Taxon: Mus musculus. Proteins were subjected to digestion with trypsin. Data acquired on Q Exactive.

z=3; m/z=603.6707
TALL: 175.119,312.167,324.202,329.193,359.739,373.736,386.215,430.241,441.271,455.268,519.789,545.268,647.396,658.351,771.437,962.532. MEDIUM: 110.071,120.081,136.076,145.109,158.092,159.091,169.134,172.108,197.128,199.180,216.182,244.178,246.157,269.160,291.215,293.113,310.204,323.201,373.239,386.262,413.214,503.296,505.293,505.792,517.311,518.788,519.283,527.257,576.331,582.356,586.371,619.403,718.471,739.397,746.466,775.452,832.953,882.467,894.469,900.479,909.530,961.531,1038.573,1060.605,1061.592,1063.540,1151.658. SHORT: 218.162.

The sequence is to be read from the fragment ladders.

Taking the precursor at m/z 603.6707 with its charge of 3+, we get a neutral mass of 1807.990 Da.

In the y series, reading runs from the C-terminus and begins at water plus a proton (19.018):
y1 175.119: +156.101 = R
y3 329.193: +154.074 = maybe G + P; order not shown
y4 430.241: +101.048 = T
y5 545.268: +115.027 = D
y6 658.351: +113.083 = L/I
y7 771.437: +113.086 = L/I
y8 900.479: +129.042 = E
y9 1063.540: +163.061 = Y
What is left from the last y ion to MH+: 745.46 = an unread stretch

b ladder from the N-terminus, baseline proton = 1.007:
b1 246.157: +245.150 = T with the terminal +144.10
b3 647.396: +401.239 = maybe E + K(+144.10); order not shown
b4 746.466: +99.070 = V
b5 909.530: +163.064 = Y
b6 1038.573: +129.043 = E
b7 1151.658: +113.085 = L/I

Partial sequence: [+144.1021]-T<401.239>VYELLDT<154.074>R. Leu and Ile weigh the same, so both are written L.

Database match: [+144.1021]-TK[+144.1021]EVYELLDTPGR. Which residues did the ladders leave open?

- K[+144.1021]E: calculated 401.240, observed 401.239
- PG: calculated 154.074, observed 154.074
Total: 1807.992 Da calculated, 1807.990 Da from the precursor.

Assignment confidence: 0.99
Annotation:
136.076 immonium Y
145.109 tag ion
158.092 y(1)-NH3
175.119 y(1)
218.162 a(1)
246.157 b(1)
293.113 internal YE
312.167 y(3)-NH3
324.202 b(3)²⁺
329.193 y(3)
373.736 b(4)²⁺
413.214 y(4)-NH3
430.241 y(4)
455.268 b(5)²⁺
519.283 internal YELL
519.789 b(6)²⁺
527.257 y(5)-H2O
545.268 y(5)
576.331 b(7)²⁺
619.403 a(3)
647.396 b(3)
658.351 y(6)
718.471 a(4)
746.466 b(4)
771.437 y(7)
882.467 y(8)-H2O
900.479 y(8)
909.530 b(5)
1038.573 b(6)
1063.540 y(9)
1151.658 b(7)